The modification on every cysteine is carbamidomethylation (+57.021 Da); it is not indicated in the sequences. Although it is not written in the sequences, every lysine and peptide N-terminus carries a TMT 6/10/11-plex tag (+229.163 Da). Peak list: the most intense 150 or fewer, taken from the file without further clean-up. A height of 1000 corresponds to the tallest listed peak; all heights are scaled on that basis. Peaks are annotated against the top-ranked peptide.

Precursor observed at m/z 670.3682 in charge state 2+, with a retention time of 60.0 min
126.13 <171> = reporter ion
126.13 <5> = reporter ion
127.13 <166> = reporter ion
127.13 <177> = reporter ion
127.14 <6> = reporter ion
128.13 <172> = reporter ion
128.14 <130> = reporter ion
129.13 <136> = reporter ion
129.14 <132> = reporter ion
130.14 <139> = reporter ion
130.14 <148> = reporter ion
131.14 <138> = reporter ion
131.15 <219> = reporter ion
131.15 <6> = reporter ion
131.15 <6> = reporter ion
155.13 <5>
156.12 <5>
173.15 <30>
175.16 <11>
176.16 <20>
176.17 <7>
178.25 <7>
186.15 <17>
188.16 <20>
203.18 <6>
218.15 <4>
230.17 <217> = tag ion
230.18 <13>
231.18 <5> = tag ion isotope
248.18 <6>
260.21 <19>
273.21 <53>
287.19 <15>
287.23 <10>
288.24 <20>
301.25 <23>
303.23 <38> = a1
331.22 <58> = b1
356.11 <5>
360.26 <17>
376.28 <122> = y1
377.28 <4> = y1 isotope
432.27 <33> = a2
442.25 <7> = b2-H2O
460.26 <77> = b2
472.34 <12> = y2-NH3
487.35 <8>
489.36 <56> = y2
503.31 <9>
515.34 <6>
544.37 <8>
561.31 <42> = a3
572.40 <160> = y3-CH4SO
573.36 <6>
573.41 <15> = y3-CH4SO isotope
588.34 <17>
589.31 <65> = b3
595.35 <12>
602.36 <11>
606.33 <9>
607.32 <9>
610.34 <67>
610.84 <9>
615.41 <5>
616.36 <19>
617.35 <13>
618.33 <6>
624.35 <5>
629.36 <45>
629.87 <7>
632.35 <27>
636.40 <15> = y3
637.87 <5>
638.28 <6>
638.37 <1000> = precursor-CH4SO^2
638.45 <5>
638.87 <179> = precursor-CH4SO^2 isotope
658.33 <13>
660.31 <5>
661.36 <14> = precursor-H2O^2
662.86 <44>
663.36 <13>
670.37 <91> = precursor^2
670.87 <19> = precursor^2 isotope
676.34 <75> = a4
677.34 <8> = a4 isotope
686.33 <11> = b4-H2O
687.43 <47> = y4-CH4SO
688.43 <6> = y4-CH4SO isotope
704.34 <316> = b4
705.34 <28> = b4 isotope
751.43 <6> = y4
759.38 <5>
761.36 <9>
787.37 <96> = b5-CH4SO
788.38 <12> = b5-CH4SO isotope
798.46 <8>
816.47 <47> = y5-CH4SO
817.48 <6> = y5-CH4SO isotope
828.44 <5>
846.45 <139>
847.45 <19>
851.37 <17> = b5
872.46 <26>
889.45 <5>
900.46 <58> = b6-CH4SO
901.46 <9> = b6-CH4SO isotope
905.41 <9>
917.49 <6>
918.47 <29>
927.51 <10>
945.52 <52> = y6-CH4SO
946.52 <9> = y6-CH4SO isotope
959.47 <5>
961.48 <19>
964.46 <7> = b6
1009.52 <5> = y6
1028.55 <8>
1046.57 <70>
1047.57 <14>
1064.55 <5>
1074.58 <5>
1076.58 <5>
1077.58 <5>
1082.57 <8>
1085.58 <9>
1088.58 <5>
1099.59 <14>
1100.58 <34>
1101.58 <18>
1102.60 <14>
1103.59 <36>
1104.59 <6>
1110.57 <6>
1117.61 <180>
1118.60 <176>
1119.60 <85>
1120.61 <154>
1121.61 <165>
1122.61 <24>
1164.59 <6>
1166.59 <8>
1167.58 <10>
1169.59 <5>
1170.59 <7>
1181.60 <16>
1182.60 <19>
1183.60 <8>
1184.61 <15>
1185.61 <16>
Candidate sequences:
- TEEDM[Oxidation]IK | 99%
Calculated mass: 1338.7107 Da | Error: +8.3 ppm | Share of listed intensity explained: 69% | Bond coverage: 6 of 6 | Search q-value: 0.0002 | From protein: DNA-directed RNA polymerase subunit alpha (rpoA, B8G1Z4) | Position in protein: 281-287 | Residues the ladder does not order: none

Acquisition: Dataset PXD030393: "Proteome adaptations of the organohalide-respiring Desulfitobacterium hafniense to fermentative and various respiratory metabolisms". The sample was sourced from Desulfitobacterium hafniense DCB-2. Experimental condition: strain: DCB-2; material: cells; extract: OFF-Gel peptide fraction; fraction: 01. The protease here was trypsin. Instrument: Orbitrap Fusion Lumos, HCD.